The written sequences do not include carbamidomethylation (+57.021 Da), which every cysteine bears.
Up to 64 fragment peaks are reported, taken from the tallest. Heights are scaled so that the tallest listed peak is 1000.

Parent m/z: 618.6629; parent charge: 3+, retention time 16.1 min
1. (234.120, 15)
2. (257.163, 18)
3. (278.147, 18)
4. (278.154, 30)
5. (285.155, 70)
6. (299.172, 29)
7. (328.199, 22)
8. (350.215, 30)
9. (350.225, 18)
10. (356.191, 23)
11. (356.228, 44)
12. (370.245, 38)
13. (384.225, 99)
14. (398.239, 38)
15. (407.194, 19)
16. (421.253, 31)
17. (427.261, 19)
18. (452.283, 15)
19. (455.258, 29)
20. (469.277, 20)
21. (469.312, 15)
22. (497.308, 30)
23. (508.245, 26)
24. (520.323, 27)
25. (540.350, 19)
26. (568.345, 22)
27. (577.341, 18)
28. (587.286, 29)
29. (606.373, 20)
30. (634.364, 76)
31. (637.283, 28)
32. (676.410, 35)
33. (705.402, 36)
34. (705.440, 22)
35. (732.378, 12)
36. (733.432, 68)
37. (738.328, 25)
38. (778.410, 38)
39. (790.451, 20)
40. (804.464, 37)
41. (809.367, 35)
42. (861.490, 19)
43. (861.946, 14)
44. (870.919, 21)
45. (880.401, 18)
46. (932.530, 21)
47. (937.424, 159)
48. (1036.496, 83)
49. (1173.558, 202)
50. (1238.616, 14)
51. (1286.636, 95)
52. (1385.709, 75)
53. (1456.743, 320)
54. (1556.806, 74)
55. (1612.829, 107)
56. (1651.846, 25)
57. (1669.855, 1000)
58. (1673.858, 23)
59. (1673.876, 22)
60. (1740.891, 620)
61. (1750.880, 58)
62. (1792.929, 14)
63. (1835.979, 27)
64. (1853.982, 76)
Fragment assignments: y2 (278.154), y3 (407.194), y4 (508.245), y5 (637.283), y6 (738.328), y7 (809.367), y8 (880.401), y9 (937.424), y10 (1036.496), y11 (1173.558), y11²⁺ (587.286), y12 (1286.636), y13 (1385.709), y14 (1456.743), y15²⁺ (778.410), y16 (1612.829), y17 (1669.855), y18 (1740.891), b4 (299.172), b5 (398.239), b6 (469.277), b7 (568.345), y17-H2O (1651.846), y18-H2O²⁺ (861.946), a5 (370.245), a7 (540.350), precursor (1853.982), internal-AGGV (285.155), internal-VIH (350.215), internal-AVIH (421.253)
Best match: LAGGVAVIHVGAATETEMK
Conf.: very high, 99%
Close rivals: none found
Molecular formula: C80H136N22O26S | Intensity explained: 76% | Bond coverage: 17 of 18 | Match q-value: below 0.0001 | Protein match: Chaperonin GroEL (groEL, B2UKV8) | Protein positions: 371-389 | Order not shown by the fragments: M18-K19

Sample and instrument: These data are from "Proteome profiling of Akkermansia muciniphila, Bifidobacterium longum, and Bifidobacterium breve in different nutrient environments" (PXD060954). Sample species: Akkermansia muciniphila ATCC BAA-835. Sample details: strain: ATCC BAA-835; treatment: monoculture; medium: BHI base medium; material: cell pellet; time: 24 h. Digestion: trypsin. Measured on timsTOF Pro.